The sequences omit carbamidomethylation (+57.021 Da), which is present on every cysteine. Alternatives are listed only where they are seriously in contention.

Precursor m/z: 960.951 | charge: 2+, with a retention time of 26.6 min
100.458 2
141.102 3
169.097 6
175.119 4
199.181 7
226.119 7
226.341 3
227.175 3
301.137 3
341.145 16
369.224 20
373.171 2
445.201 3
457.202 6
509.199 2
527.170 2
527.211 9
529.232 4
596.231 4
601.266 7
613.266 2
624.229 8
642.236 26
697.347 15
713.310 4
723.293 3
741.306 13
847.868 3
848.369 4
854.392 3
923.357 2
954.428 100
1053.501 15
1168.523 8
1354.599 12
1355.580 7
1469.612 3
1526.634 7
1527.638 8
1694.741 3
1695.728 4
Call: LLPAGDGEDVPCPACPPR
Posterior probability: 99%
Lower-ranked matches: nothing close
Mods: only the fixed ones
Molecular formula: C81H129N23O27S2
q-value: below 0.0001
Protein match: Choline/ethanolamine transporter FLVCR1 (Flvcr1, B2RXV4)
Taxon: Mus musculus
Precursor neutral mass: 1919.887 Da
Residues the ladder does not order: P3-A4, G7-E8, P11-C12, P13-C15
Fragment ions:
100.458 2 ?
141.102 3 internal PA-CO
169.097 6 internal PA
175.119 4 y1
199.181 7 a2
226.119 7 internal PAG
226.341 3 ?
227.175 3 b2
301.137 3 ?
341.145 16 internal PAGD
369.224 20 y3
373.171 2 ?
445.201 3 ?
457.202 6 ?
509.199 2 ?
527.170 2 ?
527.211 9 internal PAGDGE
529.232 4 ?
596.231 4 ?
601.266 7 ?
613.266 2 ?
624.229 8 ?
642.236 26 ?
697.347 15 y6
713.310 4 ?
723.293 3 ?
741.306 13 ?
847.868 3 y16²⁺
848.369 4 y16²⁺ 13C
854.392 3 ?
923.357 2 ?
954.428 100 y8
1053.501 15 y9
1168.523 8 y10
1354.599 12 y12
1355.580 7 ?
1469.612 3 y13
1526.634 7 y14
1527.638 8 y14 13C
1694.741 3 y16
1695.728 4 ?

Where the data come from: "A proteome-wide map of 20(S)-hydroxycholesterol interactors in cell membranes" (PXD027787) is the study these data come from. This one is from Mus musculus. The sample: strain: NIH3T3; material: cell lysate; extract: biotinylated 20(S)-hydroxycholesterol probe pulldown. The enzyme used for digestion was trypsin. MS/MS fragmentation: HCD.